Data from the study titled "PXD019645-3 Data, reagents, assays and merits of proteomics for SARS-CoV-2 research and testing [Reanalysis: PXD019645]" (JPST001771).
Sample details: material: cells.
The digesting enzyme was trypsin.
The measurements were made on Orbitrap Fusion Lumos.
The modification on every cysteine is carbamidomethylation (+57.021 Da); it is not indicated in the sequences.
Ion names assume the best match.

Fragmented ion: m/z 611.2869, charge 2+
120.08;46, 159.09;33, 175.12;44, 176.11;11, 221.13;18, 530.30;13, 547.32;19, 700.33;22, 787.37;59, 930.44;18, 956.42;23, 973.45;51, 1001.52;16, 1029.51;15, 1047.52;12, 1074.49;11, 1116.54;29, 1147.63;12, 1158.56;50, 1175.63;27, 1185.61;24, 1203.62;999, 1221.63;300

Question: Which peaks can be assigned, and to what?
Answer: 175.12 y1 +R; 700.33 y6; 787.37 y7 +S; 973.45 y8 +W; 1074.49 y9 +T; 956.42 y8-NH3; 221.13 a2; 120.08 imm(F); 159.09 imm(W)

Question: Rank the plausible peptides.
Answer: FTWSSSHVDR (confidence 99%)

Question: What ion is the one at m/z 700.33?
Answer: The ion y6 accounts for m/z 700.33: the last 6 residues (SSHVDR), charge 1+.

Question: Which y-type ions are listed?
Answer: y1, y6, y7, y8 and y9.

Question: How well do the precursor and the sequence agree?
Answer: The mass error is +1.5 ppm, as the calculated m/z is 611.2860.

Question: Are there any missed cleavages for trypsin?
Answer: The peptide contains none.